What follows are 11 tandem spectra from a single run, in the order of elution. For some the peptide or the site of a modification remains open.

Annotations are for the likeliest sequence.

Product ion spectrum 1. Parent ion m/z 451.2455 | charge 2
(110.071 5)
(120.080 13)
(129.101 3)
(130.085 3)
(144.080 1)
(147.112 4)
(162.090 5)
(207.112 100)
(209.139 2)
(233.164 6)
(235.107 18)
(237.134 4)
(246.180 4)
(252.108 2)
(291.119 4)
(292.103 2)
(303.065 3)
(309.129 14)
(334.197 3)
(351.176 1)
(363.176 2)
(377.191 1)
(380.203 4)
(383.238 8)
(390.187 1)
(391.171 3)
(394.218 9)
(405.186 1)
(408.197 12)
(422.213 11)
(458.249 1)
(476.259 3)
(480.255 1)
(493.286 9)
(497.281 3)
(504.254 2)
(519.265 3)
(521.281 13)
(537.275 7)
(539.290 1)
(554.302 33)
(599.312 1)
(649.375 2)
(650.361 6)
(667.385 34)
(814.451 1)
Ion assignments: y1 = 147.112, y2 = 246.180, y3 = 383.238, y4 = 497.281, y5 = 554.302, y6 = 667.385, y6++ = 334.197, y7 = 814.451, b2 = 235.107, y1-H2O = 129.101, y1-NH3 = 130.085, y4-NH3 = 480.255, y5-NH3 = 537.275, y6-NH3 = 650.361, a2 = 207.112, internal HV-CO = 209.139, internal HV = 237.134, internal NH = 252.108, internal GNH = 309.129, internal NHV = 351.176, internal GNHV = 408.197, internal IGNH = 422.213, imm. H = 110.071, imm. F = 120.080
Best match: SFIGNHVK, probability 0.99

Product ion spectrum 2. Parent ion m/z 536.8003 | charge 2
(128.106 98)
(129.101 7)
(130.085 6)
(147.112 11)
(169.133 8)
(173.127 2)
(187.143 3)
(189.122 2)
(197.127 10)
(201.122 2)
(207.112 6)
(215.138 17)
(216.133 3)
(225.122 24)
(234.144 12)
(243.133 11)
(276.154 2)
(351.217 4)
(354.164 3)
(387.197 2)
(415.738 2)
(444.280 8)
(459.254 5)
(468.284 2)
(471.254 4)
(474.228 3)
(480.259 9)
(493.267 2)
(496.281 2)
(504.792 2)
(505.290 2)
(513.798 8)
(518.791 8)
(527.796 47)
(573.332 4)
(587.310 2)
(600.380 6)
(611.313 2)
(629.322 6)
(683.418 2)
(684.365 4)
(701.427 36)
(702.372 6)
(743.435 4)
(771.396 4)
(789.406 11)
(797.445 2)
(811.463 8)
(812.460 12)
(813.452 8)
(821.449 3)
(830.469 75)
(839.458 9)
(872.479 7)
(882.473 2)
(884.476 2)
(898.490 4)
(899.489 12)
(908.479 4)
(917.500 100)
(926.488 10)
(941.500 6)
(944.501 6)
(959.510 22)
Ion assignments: y1 = 147.112, y2 = 234.144, y4 = 444.280, y5 = 600.380, y6 = 701.427, y6++ = 351.217, y7 = 830.469, y7++ = 415.738, y8 = 917.500, y8++ = 459.254, b2 = 243.133, b5 = 629.322, b7 = 839.458, b8 = 926.488, y1-H2O = 129.101, y1-NH3 = 130.085, y2-H2O = 216.133, y6-H2O = 683.418, y7-H2O = 812.460, y8-H2O = 899.489, b2-H2O = 225.122, b3-H2O = 354.164, b5-H2O = 611.313, b7-H2O = 821.449, b8-H2O = 908.479, a1 = 128.106, a2 = 215.138, a7 = 811.463, a8 = 898.490, parent-H2O++ = 527.796, internal LS-CO = 173.127, internal LS = 201.122, internal ETR = 387.197, internal SETR = 474.228
Best match: (+42.01)-ISETRPLSK, probability 0.75

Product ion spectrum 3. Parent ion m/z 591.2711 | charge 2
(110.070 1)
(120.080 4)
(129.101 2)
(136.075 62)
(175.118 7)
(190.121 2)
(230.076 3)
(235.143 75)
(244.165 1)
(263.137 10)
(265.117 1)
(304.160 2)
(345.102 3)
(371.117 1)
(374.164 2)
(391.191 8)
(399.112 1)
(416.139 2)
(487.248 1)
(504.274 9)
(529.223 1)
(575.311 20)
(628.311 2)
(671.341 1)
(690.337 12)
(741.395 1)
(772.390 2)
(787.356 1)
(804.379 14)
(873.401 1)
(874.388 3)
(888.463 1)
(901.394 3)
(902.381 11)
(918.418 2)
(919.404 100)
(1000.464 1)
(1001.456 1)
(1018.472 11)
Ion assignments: y1 = 175.118, y2 = 304.160, y3 = 391.191, y4 = 504.274, y5 = 575.311, y6 = 690.337, y7 = 804.379, y8 = 919.404, y9 = 1018.472, b2 = 263.137, y3-NH3 = 374.164, y4-NH3 = 487.248, y7-NH3 = 787.356, y8-H2O = 901.394, y8-NH3 = 902.381, y9-H2O = 1000.464, y9-NH3 = 1001.456, a2 = 235.143, internal N(+0.98)N = 230.076, internal N(+0.98)ND = 345.102, internal N(+0.98)NDA = 416.139, imm. Y = 136.075
Best match: YVN(+0.98)NDALSER, probability 0.99

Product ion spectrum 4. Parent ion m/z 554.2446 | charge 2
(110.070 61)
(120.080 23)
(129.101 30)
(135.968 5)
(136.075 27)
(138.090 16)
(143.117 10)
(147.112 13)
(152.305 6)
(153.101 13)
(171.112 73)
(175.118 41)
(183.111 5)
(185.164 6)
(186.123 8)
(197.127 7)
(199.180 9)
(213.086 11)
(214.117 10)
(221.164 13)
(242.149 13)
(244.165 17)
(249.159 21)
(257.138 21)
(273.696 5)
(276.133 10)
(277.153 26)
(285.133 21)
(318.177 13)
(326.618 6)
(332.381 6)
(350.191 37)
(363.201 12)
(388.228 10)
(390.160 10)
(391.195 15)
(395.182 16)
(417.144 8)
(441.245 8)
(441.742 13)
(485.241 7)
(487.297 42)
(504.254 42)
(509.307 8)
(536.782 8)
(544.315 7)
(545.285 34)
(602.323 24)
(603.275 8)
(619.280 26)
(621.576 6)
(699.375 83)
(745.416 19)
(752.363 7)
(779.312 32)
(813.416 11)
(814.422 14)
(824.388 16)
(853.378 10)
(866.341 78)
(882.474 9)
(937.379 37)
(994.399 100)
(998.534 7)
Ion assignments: y1 = 175.118, y2 = 318.177, y3 = 504.254, y4 = 619.280, y5 = 779.312, y5++ = 390.160, y6 = 866.341, y7 = 937.379, y8 = 994.399, b2 = 171.112, b3 = 242.149, b2-H2O = 153.101, a2 = 143.117
Best match: LGASC(+57.02)DWE(+14.02)R, probability 0.90

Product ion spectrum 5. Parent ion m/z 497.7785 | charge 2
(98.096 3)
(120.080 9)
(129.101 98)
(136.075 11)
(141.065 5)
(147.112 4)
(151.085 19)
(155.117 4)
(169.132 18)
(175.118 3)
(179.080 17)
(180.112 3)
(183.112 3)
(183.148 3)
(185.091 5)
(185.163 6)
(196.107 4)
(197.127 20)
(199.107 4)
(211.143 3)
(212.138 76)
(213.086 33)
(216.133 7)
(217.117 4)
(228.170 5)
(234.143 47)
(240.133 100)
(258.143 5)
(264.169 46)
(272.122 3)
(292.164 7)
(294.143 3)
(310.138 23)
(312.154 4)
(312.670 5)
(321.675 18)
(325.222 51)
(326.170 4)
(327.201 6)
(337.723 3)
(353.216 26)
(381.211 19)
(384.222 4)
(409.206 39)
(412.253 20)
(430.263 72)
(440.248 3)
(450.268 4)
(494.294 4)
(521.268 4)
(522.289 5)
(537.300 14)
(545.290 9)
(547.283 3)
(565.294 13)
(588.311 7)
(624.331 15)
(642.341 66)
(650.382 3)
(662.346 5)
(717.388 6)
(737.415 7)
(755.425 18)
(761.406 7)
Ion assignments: y2 = 234.143, y4 = 430.263, y5 = 545.290, y6 = 642.341, y6++ = 321.675, y7 = 755.425, b2 = 141.065, b3 = 240.133, b4 = 353.216, b5 = 450.268, b6 = 565.294, b7 = 662.346, y2-H2O = 216.133, y2-NH3 = 217.117, y4-H2O = 412.253, y6-H2O = 624.331, y6-H2O++ = 312.670, y7-H2O = 737.415, b6-H2O = 547.283, a3 = 212.138, a4 = 325.222, a6 = 537.300, internal T(-18.01)V-CO = 155.117, internal PV-CO = 169.132, internal T(-18.01)V = 183.112, internal LP-CO = 183.148, internal PD-CO = 185.091, internal PV = 197.127, internal LP = 211.143, internal PD = 213.086, internal VK = 228.170, internal PDP = 310.138, internal DPV = 312.154, internal LPD = 326.170, internal PDPV = 409.206, internal DPVK = 440.248
Best match: GT(-18.01)VLPDPVKS, probability 0.85

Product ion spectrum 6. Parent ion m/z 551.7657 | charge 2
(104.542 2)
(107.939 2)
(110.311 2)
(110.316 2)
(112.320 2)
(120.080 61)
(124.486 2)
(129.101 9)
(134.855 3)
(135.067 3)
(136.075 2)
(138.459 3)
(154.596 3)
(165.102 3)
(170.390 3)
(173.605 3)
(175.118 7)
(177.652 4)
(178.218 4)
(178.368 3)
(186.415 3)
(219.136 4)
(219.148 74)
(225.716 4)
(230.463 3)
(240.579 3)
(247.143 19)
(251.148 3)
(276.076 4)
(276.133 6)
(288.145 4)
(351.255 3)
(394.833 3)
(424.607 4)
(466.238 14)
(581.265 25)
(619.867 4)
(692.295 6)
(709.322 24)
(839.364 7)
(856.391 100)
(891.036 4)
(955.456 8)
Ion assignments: y1 = 175.118, y3 = 466.238, y4 = 581.265, y5 = 709.322, y6 = 856.391, y7 = 955.456, b2 = 247.143, y5-NH3 = 692.295, y6-NH3 = 839.364, a2 = 219.148, internal FQ = 276.133, imm. F = 120.080, imm. Y = 136.075
Best match: FVFQN(+0.98)QYR, probability 0.98

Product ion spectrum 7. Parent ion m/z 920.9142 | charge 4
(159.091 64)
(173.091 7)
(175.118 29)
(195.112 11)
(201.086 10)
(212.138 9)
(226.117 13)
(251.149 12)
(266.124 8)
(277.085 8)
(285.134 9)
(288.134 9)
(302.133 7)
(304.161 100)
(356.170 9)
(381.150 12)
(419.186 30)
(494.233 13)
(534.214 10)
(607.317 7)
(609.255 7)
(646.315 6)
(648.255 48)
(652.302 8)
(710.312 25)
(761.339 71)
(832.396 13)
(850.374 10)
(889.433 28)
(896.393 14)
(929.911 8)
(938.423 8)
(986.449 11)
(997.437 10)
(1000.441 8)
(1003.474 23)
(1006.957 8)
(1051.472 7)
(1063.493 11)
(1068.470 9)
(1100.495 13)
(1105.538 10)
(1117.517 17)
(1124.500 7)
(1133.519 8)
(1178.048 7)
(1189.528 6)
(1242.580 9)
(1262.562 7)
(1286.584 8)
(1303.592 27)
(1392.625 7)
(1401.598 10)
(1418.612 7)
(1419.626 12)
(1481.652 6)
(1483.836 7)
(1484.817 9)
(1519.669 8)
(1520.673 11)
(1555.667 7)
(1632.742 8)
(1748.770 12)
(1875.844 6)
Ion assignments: y1 = 175.118, y2 = 304.161, y3 = 419.186, y4 = 534.214, y5 = 648.255, y6 = 761.339, y7 = 889.433, y8 = 1003.474, y9 = 1117.517, y10 = 1303.592, y10++ = 652.302, y11 = 1418.612, y12 = 1519.669, y13 = 1632.742, y15 = 1875.844, y15++ = 938.423, y16++ = 1006.957, y17++ = 1063.493, y23++ = 1392.625, b6 = 710.312, b7 = 896.393, b8 = 997.437, b9 = 1068.470, y8-NH3 = 986.449, y9-NH3 = 1100.495, y11-NH3 = 1401.598, y15-NH3++ = 929.911, b2-CH4SO = 212.138, b6-CH4SO = 646.315, b7-CH4SO = 832.396, b10-CH4SO = 1133.519, b11-CH4SO = 1262.562, internal TA = 173.091, internal EA = 201.086, internal LH = 251.149, internal HQ = 266.124, internal M(+15.99)E = 277.085, internal WT = 288.134, internal TAE = 302.133, internal HQD = 381.150, internal DLHQ = 494.233, imm. W = 159.091, y11 13C = 1419.626, y12 13C = 1520.673
Best match: KM(+15.99)EASFWTAEEIDLHQDLTDWNNKLNDDER with an M+1 precursor, probability 0.95

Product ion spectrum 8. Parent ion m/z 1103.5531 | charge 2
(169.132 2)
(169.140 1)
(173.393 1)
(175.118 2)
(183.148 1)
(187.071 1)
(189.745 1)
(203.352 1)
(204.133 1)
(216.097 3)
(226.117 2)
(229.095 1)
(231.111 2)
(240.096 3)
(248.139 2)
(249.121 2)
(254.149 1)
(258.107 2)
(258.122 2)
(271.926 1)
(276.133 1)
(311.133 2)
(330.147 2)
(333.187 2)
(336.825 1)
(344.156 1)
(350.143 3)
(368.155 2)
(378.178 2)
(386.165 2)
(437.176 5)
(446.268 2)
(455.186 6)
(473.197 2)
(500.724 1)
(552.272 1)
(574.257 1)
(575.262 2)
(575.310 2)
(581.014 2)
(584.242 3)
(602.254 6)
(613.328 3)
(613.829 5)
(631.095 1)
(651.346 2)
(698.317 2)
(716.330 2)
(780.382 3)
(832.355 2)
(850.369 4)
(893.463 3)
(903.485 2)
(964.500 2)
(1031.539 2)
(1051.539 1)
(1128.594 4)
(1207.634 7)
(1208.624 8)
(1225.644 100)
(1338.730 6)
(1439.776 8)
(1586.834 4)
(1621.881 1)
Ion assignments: y1 = 175.118, y3 = 333.187, y4 = 446.268, y5 = 575.310, y8 = 903.485, y9 = 1031.539, y10 = 1128.594, y11 = 1225.644, y11++ = 613.328, y12 = 1338.730, y13 = 1439.776, y14 = 1586.834, b3 = 258.107, b5 = 386.165, b6 = 473.197, y11-H2O = 1207.634, y11-NH3 = 1208.624, b3-H2O = 240.096, b4-H2O = 311.133, b5-H2O = 368.155, b6-H2O = 455.186, b7-H2O = 602.254, b9-H2O = 850.369, internal SAG = 216.097, internal PQ = 226.117, internal FT-H2O = 231.111, internal FT = 249.121, internal PPQTQ = 552.272, internal PPQTQV = 651.346
Best match: (+42.01)-GASAGSFFTIPPQTQVEIASR, probability 0.85

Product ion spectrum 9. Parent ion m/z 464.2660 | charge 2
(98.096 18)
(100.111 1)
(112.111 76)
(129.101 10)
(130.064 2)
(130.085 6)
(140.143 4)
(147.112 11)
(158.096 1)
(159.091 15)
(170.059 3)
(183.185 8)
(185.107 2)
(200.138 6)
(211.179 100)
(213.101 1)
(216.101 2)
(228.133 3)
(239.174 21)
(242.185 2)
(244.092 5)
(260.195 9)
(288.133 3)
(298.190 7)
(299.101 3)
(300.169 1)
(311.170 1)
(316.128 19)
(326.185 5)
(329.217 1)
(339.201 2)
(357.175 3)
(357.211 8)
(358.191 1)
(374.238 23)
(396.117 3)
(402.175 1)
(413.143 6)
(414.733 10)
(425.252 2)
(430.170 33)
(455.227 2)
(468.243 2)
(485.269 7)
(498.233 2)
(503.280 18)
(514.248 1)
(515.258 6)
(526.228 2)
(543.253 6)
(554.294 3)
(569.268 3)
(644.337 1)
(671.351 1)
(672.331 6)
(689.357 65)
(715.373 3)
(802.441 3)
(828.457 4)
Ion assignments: y1 = 147.112, y2 = 260.195, y3 = 374.238, y4 = 503.280, y5 = 689.357, y6 = 802.441, b2 = 239.174, b3 = 425.252, b4 = 554.294, y1-H2O = 129.101, y1-NH3 = 130.085, y2-H2O = 242.185, y3-NH3 = 357.211, y4-H2O = 485.269, y5-H2O = 671.351, y5-NH3 = 672.331, a1 = 98.096, a2 = 211.179, internal NL-CO = 200.138, internal NL = 228.133, internal EN = 244.092, internal WE-CO = 288.133, internal LW = 300.169, internal WE = 316.128, internal ENL = 357.175, internal WEN = 430.170, internal LWEN = 543.253, imm. W = 159.091
Best match: (+26.02)-VLWENLK, probability 0.70

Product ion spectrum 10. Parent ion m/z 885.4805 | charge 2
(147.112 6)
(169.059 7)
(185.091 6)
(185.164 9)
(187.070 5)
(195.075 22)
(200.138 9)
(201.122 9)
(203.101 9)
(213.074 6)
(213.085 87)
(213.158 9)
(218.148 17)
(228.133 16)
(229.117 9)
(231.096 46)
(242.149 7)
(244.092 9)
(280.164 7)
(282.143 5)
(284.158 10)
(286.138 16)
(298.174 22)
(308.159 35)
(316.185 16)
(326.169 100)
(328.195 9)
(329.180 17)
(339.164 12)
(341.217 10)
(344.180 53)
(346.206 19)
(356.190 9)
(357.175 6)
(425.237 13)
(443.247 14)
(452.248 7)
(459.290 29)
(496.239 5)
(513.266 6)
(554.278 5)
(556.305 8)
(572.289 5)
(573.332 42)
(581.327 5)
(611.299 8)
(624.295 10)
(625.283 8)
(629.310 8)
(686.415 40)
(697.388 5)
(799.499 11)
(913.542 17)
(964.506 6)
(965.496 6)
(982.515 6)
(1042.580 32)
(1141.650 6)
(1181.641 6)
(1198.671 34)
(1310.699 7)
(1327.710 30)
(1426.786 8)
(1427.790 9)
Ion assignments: y1 = 147.112, y2 = 218.148, y3 = 346.206, y4 = 459.290, y5 = 573.332, y6 = 686.415, y7 = 799.499, y8 = 913.542, y9 = 1042.580, y10 = 1141.650, y11 = 1198.671, y12 = 1327.710, y13 = 1426.786, b2 = 231.096, b3 = 344.180, b4 = 443.247, b5 = 572.289, b6 = 629.310, y2-H2O = 200.138, y2-NH3 = 201.122, y3-H2O = 328.195, y3-NH3 = 329.180, y5-NH3 = 556.305, y11-NH3 = 1181.641, y12-NH3 = 1310.699, b2-H2O = 213.085, b3-H2O = 326.169, b4-H2O = 425.237, b5-H2O = 554.278, b6-H2O = 611.299, a2 = 203.101, a3 = 316.185, internal EG-H2O = 169.059, internal LV-CO = 185.164, internal EG = 187.070, internal LV = 213.158, internal NI = 228.133, internal VE = 229.117, internal LQ = 242.149, internal EN = 244.092, internal VEG = 286.138, internal ENI-H2O = 339.164, internal NIL = 341.217, internal NLQ = 356.190, internal ENI = 357.175, y13 13C = 1427.790
Best match: (+42.01)-TSLVEGVENILNLQAK, probability 0.80

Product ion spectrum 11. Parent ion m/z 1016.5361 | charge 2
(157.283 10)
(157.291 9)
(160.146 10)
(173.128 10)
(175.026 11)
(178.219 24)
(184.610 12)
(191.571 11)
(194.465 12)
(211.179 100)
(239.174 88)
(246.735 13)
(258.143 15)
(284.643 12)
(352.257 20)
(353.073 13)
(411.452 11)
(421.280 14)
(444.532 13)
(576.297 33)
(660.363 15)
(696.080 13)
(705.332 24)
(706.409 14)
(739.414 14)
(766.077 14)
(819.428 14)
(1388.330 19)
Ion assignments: y5 = 576.297, y6 = 705.332, b2 = 239.174, b3 = 352.257, b6 = 739.414, y2-H2O = 258.143, b4-H2O = 421.280, a2 = 211.179
Best match: (+26.02)-VILSNWITNFIEATQEK, probability 0.40

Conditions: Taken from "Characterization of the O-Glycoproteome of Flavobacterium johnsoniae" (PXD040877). The sample was taken from Flavobacterium johnsoniae UW101. Recorded for this sample: strain: UW101; material: soluble fraction; extract: SDS-PAGE gel bands, trypsin digest. enzyme=trypsin. Data were collected on Orbitrap Fusion Lumos.